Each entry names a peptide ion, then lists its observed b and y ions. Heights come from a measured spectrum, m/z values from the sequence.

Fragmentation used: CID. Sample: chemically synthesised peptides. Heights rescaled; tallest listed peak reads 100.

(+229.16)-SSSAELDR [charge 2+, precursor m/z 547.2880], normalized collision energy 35
175.119	39	y1
290.146	3	y2
302.158	1	y5++
317.202	7	b1
389.190	1	y7++
403.230	41	y3
404.234	11	b2
491.266	10	b3
532.273	28	y4
562.303	13	b4
603.310	6	y5
690.342	9	y6
691.346	67	b5
777.374	10	y7
804.430	17	b6
919.457	100	b7

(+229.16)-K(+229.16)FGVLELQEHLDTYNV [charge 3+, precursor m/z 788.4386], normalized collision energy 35
445.797	8	b4++
502.339	8	b5++
566.860	19	b6++
623.402	100	b7++
680.823	4	y11++
687.431	27	b8++
724.351	8	y6
734.497	15	b2
737.365	8	y12++
751.953	50	b9++
820.482	35	b10++
861.410	4	y7
877.024	23	b11++
934.538	35	b12++
985.062	8	b13++
1066.593	23	b14++
1123.615	23	b15++

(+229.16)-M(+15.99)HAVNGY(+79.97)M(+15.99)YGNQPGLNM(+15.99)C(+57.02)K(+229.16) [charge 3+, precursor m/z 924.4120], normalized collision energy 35
376.276	7	y1
377.206	2	b1
399.196	1	y4++
514.265	4	b2
532.775	42	y7++
536.306	10	y2
549.736	2	b7++
585.302	6	b3
596.804	4	y8++
623.253	5	b8++
653.826	3	y9++
682.337	9	y10++
683.342	13	y3
684.370	12	b4
704.785	5	b9++
733.296	10	b10++
763.868	13	y11++
790.317	10	b11++
797.385	26	y4
798.413	27	b5
837.386	5	y12++
854.347	100	b12++
855.434	28	b6
902.873	84	b13++
910.469	3	y5
967.490	12	y6
987.412	15	y14++
1044.433	12	y15++
1044.947	4	b16++
1064.543	72	y7
1098.464	5	b7
1118.465	9	b17++
1129.486	3	y17++
1192.602	2	y8
1245.500	2	b8
1306.645	1	y9
1363.666	4	y10
1408.563	4	b9
1465.584	1	b10
1579.627	4	b11
1673.765	2	y12
1707.686	10	b12
1974.844	1	b15

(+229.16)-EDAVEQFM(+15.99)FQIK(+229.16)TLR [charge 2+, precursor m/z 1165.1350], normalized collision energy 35
474.240	75	b2
545.277	25	b3
644.345	50	b4
746.509	25	y4
773.388	75	b5
901.446	50	b6
928.519	100	y13++
986.032	25	y14++
1048.515	25	b7
1556.882	25	y10
1685.925	25	y11
1856.030	50	y13

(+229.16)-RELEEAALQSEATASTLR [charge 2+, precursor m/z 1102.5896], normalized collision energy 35
386.271	12	b1
476.283	6	y4
515.314	15	b2
532.273	1	y10++
547.320	9	y5
588.815	1	y11++
628.398	18	b3
635.354	9	b9++
648.367	6	y6
719.405	66	y7
724.373	4	y14++
743.391	19	b11++
757.441	72	b4
778.910	19	b12++
829.433	15	b13++
845.436	3	y16++
848.447	9	y8
864.952	15	b14++
886.483	65	b5
908.468	10	b15++
909.958	6	y17++
935.479	35	y9
957.520	12	b6
958.992	13	b16++
1015.534	47	b17++
1028.557	29	b7
1063.538	53	y10
1141.641	22	b8
1176.622	22	y11
1247.659	26	y12
1269.700	18	b9
1318.696	100	y13
1356.732	13	b10
1447.739	76	y14
1485.775	62	b11
1556.812	9	b12
1576.781	12	y15
1657.859	4	b13
1689.865	24	y16
1728.897	10	b14
1815.929	4	b15
1818.908	22	y17
1916.976	3	b16

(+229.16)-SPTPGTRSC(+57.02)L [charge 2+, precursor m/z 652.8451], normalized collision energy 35
292.133	3	y2
317.202	54	b1
318.660	7	y5++
379.165	1	y3
395.697	8	y7++
446.221	1	y8++
463.766	25	b7++
494.748	3	y9++
507.283	9	b8++
515.303	51	b3
535.266	2	y4
587.298	32	b9++
612.355	2	b4
636.313	10	y5
669.377	4	b5
693.335	2	y6
770.425	7	b6
790.388	31	y7
891.435	5	y8
926.526	2	b7
988.488	100	y9

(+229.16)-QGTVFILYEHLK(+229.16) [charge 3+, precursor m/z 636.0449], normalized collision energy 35
313.713	42	y3++
358.229	3	b1
376.276	89	y1
378.234	6	y4++
459.766	21	y5++
489.360	100	y2
516.298	22	b3
572.850	3	y7++
615.366	32	b4
626.419	63	y3
646.384	2	y8++
695.918	21	y9++
709.388	86	b10++
746.442	2	y10++
755.461	40	y4
762.435	62	b5
765.930	50	b11++
774.953	11	y11++
875.519	98	b6
918.525	35	y5
988.603	52	b7
1031.609	8	y6
1144.693	1	y7
1151.666	12	b8
1280.709	34	b9

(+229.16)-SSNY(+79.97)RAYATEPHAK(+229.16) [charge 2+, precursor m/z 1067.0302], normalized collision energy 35
376.276	14	y1
447.313	21	y2
518.277	2	b3
584.372	6	y3
662.300	1	b9++
681.424	100	y4
686.880	2	y10++
726.822	2	b10++
761.307	2	b4
808.395	3	y11++
810.467	7	y5
843.877	6	b12++
865.417	4	y12++
879.396	5	b13++
908.933	4	y13++
911.515	12	y6
917.408	7	b5
982.552	13	y7
988.445	22	b6
1145.615	8	y8
1151.508	10	b7
1216.652	7	y9
1222.546	10	b8
1323.593	5	b9
1372.753	19	y10
1452.636	63	b10
1686.747	6	b12
1729.826	2	y12
1757.785	6	b13

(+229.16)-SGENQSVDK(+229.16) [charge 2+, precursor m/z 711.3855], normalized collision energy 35
317.202	4	b1
374.224	5	b2
376.276	97	y1
403.234	2	y5++
491.303	19	y2
503.266	22	b3
590.371	14	y3
617.309	9	b4
677.403	17	y4
745.368	9	b5
805.462	4	y5
832.400	6	b6
919.505	17	y6
931.468	11	b7
1046.495	100	b8
1048.547	5	y7
1105.569	7	y8

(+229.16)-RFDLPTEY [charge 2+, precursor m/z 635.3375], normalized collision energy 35
311.124	2	y2
381.229	6	b4++
386.271	4	b1
412.171	2	y3
429.755	6	b5++
480.279	18	b6++
509.224	30	y4
533.340	2	b2
544.801	100	b7++
622.308	40	y5
648.367	68	b3
761.451	24	b4
959.551	6	b6
1088.594	4	b7

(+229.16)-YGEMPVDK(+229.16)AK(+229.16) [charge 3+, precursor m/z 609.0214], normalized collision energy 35
188.642	1	y1++
376.276	11	y1
393.234	8	b1
402.789	100	y3++
447.313	10	y2
450.255	4	b2
460.302	9	y4++
509.837	1	y5++
558.363	21	y6++
579.298	27	b3
623.883	27	y7++
688.405	4	y8++
689.876	7	b8++
710.338	19	b4
716.915	30	y9++
725.394	10	b9++
804.571	6	y3
807.391	1	b5
906.459	3	b6
919.598	4	y4
1018.666	1	y5
1021.486	42	b7
1115.719	5	y6